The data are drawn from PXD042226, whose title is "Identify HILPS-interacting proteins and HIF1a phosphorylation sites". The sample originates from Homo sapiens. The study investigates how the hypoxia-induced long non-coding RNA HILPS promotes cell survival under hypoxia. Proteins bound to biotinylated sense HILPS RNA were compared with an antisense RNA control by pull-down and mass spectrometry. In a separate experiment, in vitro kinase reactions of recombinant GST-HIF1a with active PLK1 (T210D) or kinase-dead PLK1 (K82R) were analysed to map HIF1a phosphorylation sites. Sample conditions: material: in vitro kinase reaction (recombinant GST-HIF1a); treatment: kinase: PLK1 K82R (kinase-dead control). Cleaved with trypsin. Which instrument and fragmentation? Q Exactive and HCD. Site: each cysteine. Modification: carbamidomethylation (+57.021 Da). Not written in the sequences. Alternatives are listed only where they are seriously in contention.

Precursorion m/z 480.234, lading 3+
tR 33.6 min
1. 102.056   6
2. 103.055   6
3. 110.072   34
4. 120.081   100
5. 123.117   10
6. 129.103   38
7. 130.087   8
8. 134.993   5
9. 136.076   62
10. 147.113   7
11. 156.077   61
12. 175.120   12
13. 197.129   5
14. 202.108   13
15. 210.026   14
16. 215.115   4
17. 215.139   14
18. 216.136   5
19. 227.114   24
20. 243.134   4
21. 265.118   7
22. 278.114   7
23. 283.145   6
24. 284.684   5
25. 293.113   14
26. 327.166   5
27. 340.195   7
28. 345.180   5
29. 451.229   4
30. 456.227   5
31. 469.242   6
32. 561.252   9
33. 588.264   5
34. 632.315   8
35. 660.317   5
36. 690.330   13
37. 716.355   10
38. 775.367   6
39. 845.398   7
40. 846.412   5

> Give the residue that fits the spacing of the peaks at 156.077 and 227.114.
Difference 71.037, in line with alanine (A) (residue mass 71.037).

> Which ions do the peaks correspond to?
156.077 -> y1+, 227.114 -> y2+, 340.195 -> y3+, 469.242 -> y4+, 632.315 -> y5+, 216.136 -> b2+, 345.180 -> b3+, 561.252 -> b5+, 660.317 -> b6+, 451.229 -> y4-H2O+, 327.166 -> b3-H2O+, 215.139 -> int(EL-CO), 243.134 -> int(EL), 265.118 -> int(YE-CO), 293.113 -> int(YE), 102.056 -> immonium E, 110.072 -> immonium H, 120.081 -> immonium F, 136.076 -> immonium Y

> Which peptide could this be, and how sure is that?
SKESEVFYELAH
Confidence in the match: 0.99
Close rivals: none

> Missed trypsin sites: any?
No cut occurred after K2, so the count is 1.